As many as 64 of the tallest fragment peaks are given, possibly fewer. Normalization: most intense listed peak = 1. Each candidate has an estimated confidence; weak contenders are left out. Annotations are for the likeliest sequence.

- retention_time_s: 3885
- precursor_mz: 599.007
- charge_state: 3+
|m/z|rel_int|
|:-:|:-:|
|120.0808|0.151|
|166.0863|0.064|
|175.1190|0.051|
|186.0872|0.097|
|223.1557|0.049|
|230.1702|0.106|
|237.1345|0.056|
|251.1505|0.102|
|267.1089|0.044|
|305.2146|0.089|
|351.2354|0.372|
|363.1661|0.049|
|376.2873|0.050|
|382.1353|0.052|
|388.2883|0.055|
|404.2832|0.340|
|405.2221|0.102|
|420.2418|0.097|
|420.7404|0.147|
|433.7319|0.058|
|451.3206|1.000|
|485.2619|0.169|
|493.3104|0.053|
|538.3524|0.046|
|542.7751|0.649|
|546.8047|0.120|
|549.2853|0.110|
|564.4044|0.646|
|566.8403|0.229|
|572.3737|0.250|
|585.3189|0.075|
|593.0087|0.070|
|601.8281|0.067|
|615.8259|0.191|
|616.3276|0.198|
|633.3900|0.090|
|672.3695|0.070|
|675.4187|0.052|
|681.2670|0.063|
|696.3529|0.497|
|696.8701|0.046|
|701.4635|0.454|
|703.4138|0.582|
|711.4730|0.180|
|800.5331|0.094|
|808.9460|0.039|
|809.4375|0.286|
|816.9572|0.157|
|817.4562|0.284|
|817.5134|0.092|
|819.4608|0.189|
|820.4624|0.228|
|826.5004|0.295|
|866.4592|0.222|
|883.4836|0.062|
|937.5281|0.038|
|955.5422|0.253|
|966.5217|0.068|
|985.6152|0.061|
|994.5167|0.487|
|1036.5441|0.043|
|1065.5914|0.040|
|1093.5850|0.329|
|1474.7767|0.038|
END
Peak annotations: imm F = 120.08 | cleaved tag = 305.21 | a1 = 376.29 | internal HED = 382.14 | b1 = 404.28 | b5^2 = 420.74 | y1 = 451.32 | b6^2 = 485.26 | b7^2 = 542.78 | y6^2 = 546.80 | b3 = 572.37 | prec-H2O^3 = 593.01 | a4 = 675.42 | internal PAMHED = 681.27 | b4 = 703.41 | y3 = 711.47 | y4 = 826.50 | y5-H2O = 937.53 | y5 = 955.54
Match: (tmtpro)-VPAMHEDLFK(tmtpro)
Reliability: strong, 95%
Could also be: none
PTMs: a TMTpro tag on the N-terminus and a TMTpro tag on K10
Formula: C70[13C]14H133N15[15N]4O21S
Theoretical neutral mass: 1793.9995 Da
Explained intensity: 40%
Bonds covered: 7 of 9
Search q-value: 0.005
Source protein: Evolutionarily conserved signaling intermediate in Toll pathway, mitochondrial (Ecsit, Q9QZH6)
Precursor neutral mass: 1793.999 Da
Residues whose order the peaks leave open: P2-A3, L8-F9

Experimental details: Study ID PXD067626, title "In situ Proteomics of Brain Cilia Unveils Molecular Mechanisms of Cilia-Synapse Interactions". The sample originates from Mus musculus. Digestion of the proteins employed trypsin. The fragments were produced by HCD.